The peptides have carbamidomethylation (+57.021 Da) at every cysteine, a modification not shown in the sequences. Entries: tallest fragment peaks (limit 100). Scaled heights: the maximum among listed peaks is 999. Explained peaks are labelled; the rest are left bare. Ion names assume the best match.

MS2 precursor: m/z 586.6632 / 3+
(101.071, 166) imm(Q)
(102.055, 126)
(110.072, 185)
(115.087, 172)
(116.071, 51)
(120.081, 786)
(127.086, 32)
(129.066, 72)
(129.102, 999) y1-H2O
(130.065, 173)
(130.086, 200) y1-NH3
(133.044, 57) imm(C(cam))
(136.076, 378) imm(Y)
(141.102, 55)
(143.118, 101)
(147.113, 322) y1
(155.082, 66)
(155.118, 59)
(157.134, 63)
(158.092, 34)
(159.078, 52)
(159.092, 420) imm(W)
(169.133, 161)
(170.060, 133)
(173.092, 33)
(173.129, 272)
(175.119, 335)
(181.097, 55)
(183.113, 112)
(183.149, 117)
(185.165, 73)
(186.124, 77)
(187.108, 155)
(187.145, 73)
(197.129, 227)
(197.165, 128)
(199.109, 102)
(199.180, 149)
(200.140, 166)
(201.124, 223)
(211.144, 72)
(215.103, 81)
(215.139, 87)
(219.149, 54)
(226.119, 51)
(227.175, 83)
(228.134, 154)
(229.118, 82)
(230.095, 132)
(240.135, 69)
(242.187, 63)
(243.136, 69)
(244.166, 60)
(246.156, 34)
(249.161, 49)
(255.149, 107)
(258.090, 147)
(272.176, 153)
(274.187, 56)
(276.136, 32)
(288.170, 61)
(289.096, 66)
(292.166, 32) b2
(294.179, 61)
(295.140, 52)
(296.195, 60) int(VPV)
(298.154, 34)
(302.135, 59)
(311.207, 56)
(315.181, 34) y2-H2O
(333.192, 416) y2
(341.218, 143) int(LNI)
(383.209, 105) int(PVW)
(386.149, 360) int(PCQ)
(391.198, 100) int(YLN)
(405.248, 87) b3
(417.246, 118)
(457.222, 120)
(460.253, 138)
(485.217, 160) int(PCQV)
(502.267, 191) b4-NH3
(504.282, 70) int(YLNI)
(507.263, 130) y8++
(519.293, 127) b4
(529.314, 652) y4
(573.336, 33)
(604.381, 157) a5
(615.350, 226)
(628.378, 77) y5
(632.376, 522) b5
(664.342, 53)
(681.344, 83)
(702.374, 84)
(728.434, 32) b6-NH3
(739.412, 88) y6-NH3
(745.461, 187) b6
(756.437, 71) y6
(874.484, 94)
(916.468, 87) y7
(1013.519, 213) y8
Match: KYLNILPCQVPVWK
Assignment confidence: almost certain, 99%
PTMs: only the fixed ones
Elemental formula: C84H132N20O19S
Mass error: -1.2 ppm
Explained intensity: 47%
Species: Homo sapiens
Neutral mass: 1756.968 Da

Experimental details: Organism: Homo sapiens. Recorded for this sample: material: peripheral blood mononuclear cells; treatment: inflammatory stimulation plus dexamethasone; extract: nuclear proteins; method: Q Exactive LC-MS/MS. Proteolysis was carried out with trypsin. The experiment used HCD for fragmentation.